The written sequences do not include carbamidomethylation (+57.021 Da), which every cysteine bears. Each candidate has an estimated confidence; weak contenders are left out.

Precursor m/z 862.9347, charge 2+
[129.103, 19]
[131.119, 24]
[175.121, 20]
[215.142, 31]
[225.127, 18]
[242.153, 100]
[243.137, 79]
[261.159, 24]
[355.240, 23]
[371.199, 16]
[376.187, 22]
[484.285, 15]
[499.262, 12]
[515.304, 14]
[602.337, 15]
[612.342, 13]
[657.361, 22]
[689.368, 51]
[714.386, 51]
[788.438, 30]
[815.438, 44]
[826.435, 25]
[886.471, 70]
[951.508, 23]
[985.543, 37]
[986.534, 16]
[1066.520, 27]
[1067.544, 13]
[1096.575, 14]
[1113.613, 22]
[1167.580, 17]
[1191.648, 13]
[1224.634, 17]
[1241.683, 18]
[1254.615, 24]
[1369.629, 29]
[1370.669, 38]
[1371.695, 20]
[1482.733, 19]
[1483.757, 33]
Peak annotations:
* 175.121 = y1
* 515.304 = y5
* 602.337 = y6
* 689.368 = y7
* 788.438 = y8
* 951.508 = y9
* 1066.520 = y10
* 1167.580 = y11
* 1254.615 = y12
* 1369.629 = y13
* 1482.733 = y14
* 243.137 = b2
* 225.127 = b2-H2O
* 215.142 = a2
Top hit: IEIDSTDYVSSGPSVR
Estimated probability: 0.99
Modified residues: none; Chemical formula: C73H117N19O29; Precursor error: +16.4 ppm; Matched intensity: 35%; Cleavages seen: 11 of 15; Peptide ends: one end was not made by the enzyme; Residues the ladder does not order: I1-E2, G12-V15

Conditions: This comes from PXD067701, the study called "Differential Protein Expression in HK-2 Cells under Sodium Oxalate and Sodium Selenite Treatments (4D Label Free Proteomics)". Sample source (organism): Homo sapiens. Sample conditions: strain: HK-2; material: cells. The peptides result from digestion with trypsin. MS2 spectra: HCD, acquired on Q Exactive.